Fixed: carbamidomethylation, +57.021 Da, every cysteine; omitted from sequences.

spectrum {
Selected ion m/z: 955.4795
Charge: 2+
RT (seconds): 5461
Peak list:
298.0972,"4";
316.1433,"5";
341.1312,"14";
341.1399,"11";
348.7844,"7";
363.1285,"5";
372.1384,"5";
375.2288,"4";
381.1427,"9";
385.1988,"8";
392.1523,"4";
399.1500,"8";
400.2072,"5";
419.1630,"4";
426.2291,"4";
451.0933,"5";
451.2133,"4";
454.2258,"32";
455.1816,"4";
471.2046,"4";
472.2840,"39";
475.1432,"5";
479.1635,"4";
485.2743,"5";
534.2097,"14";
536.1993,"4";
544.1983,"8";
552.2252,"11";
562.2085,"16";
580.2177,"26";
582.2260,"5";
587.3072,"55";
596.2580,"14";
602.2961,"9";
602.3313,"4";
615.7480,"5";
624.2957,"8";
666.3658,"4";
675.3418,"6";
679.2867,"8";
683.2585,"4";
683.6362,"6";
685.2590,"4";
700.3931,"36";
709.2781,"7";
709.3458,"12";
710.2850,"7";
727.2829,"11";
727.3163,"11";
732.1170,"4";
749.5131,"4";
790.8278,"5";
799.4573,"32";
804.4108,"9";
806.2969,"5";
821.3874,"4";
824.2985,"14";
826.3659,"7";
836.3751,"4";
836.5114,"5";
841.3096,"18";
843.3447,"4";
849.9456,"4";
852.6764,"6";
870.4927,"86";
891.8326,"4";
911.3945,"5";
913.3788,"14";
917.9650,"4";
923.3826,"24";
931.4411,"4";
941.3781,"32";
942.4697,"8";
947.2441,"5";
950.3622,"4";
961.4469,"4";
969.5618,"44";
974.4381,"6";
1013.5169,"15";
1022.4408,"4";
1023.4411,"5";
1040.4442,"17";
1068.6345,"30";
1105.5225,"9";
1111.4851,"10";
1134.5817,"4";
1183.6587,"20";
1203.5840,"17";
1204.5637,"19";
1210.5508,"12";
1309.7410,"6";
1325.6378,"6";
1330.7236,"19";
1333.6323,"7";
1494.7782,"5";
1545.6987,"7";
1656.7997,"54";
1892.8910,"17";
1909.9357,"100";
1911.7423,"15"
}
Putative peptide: EGETYFDVVAVIDPVTR
Chance of being right: 99%
Next best: n/a
Protein match: UDP-glucose ceramide glucosyltransferase-like 1 (UGGT1, A0AAA9TE87)
Species: Bos taurus
Precursor neutral mass: 1908.944 Da
What each peak is: 1909.9357 = prec; 870.4927 = y8; 587.3072 = y5; 969.5618 = y9; 472.2840 = y4; 700.3931 = y6; 799.4573 = y7; 941.3781 = b8; 1068.6345 = y10; 580.2177 = b5; 1183.6587 = y11; 1330.7236 = y12; 1040.4442 = b9; 562.2085 = b5-H2O; 913.3788 = a8; 824.2985 = b7-H2O; 1210.5508 = b11; 727.2829 = b6; 552.2252 = a5; 1111.4851 = b10; 399.1500 = b4-H2O; 709.2781 = b6-H2O; 298.0972 = b3-H2O; 375.2288 = y3; 1022.4408 = b9-H2O

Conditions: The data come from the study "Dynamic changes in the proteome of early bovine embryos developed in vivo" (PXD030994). Sample from Bos taurus. Embryo pools lysed, reduced, alkylated and Trypsin/LysC digested with PreOmics iST kit; one embryo-equivalent (~300 ng) on Aurora C18 nanoLC column, 120 min gradient, timsTOF Pro DDA-PASEF; spectral counting quantification. Recorded for this sample: strain: Holstein (donor dams); material: pooled embryos; setting: developed in vivo; time: 8-12 cell stage. Protease: trypsin. Instrument: timsTOF Pro.